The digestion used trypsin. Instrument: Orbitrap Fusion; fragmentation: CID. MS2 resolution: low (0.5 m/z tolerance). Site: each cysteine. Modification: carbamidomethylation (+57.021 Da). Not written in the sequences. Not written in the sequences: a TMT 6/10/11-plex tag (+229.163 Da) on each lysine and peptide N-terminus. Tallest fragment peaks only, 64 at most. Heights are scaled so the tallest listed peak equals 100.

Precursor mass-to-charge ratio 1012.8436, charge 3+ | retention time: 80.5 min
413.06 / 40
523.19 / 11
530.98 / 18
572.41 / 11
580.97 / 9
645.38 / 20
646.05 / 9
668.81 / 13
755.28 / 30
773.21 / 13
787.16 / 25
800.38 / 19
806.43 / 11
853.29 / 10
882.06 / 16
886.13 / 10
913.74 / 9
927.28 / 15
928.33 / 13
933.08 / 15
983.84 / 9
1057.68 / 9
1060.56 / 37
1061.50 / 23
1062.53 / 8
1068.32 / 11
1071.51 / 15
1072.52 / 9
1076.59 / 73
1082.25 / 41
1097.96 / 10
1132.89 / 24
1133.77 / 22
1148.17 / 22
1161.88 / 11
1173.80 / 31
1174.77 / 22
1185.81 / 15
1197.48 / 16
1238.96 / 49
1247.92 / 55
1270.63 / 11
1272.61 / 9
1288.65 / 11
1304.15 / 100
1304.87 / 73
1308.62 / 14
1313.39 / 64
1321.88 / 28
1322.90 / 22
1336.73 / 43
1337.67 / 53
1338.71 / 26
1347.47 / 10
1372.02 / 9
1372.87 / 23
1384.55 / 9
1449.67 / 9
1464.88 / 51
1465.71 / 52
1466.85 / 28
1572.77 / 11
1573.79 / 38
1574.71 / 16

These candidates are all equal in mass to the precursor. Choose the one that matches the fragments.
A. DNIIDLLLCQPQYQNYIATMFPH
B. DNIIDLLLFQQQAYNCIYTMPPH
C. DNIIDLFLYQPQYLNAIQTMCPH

The peptide is DNIIDLFLYQPQYLNAIQTMCPH (C). Looking at matched b and y ions, we get 6 for A, 5 for B and 16 for C.

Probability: 0.99
Ion assignments:
* 413.06 = y3
* 572.41 = b3
* 645.38 = y5
* 773.21 = y6
* 787.16 = y13 2+
* 800.38 = b5
* 927.28 = b13 2+
* 983.84 = b14 2+
* 1060.56 = b7
* 1061.50 = b7 iso1
* 1071.51 = y9
* 1072.52 = y9 iso1
* 1132.89 = b17 2+
* 1173.80 = b8
* 1174.77 = b8 iso1
* 1336.73 = b9
* 1347.47 = y11
* 1464.88 = b10
* 1465.71 = b10 iso1
* 1572.77 = y13